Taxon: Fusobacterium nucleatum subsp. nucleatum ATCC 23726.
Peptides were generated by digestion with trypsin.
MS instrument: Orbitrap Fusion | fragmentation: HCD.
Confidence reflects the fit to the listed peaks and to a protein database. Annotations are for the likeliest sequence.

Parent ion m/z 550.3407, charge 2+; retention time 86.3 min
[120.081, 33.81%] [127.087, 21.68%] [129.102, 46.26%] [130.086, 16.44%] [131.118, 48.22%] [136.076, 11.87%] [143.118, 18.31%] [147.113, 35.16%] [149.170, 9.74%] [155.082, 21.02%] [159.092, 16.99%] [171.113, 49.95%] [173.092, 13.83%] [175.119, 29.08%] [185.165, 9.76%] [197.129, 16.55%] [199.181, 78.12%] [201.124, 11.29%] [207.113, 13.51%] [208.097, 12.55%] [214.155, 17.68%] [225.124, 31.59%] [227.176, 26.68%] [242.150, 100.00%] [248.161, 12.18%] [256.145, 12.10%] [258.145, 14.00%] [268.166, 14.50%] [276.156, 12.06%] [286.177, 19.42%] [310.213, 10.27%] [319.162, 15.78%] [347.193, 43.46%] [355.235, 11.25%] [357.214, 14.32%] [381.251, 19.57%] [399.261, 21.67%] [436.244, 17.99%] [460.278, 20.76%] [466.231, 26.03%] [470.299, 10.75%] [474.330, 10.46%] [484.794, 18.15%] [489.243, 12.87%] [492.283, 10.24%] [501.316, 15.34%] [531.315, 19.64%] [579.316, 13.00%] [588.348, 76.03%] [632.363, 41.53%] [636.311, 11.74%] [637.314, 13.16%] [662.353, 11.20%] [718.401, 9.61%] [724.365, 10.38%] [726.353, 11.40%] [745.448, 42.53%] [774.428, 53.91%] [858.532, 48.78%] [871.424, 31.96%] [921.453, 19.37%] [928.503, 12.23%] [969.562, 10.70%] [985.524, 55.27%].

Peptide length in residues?
Peptide length = 10 residues.

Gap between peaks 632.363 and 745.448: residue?
Spacing 113.085 -> leucine or isoleucine (L/I), residue mass 113.084.

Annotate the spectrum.
129.10  y1-H2O
130.09  y1-NH3
147.11  y1
214.16  a2
225.12  b2-NH3
242.15  b2
258.15  y2-H2O
268.17  int LTA-H2O
276.16  y2
286.18  int LTA
347.19  y3
355.24  b3
357.21  int TAIA
399.26  int ILTA
460.28  y4
484.79  y9-H2O++
531.32  y5
632.36  y6
745.45  y7
858.53  y8
969.56  y9-NH3

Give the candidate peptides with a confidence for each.
IQILTAIAEK, probability 99%

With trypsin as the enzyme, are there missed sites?
Zero missed sites.